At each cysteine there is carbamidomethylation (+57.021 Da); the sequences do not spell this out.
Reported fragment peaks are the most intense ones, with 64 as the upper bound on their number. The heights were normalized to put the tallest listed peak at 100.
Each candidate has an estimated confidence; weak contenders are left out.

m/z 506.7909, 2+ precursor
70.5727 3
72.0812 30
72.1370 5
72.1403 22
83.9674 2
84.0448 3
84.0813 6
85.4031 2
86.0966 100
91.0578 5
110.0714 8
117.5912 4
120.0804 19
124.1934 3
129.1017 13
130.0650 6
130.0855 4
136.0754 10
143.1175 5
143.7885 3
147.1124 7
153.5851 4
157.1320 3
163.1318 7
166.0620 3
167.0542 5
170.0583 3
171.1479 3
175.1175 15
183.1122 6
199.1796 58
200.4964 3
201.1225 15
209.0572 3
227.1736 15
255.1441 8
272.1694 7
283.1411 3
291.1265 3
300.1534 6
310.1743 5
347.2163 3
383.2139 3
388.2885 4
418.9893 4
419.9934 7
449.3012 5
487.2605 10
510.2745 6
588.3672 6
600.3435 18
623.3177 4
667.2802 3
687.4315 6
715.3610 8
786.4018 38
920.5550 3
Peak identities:
y1	175.1175
y2	272.1694
y4	487.2605
y5	600.3435
y6	715.3610
y7	786.4018
b2	227.1736
y2-NH3	255.1441
a2	199.1796
int. LS-H2O	183.1122
int. LS	201.1225
int. IAD	300.1534
imm. Q-NH3	84.0448
imm. L/I	86.0966
What it could be:
  LIADLSQPR (confidence 0.99)
Modified residues: none; Elemental formula: C44H77N13O14; Monoisotopic mass: 1011.5713 Da; Mass error: -4.0 ppm; Matched intensity: 55%; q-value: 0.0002

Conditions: The sample was taken from Nitrospira moscoviensis. The protein sample was treated with trypsin for digestion. Acquired on Q Exactive.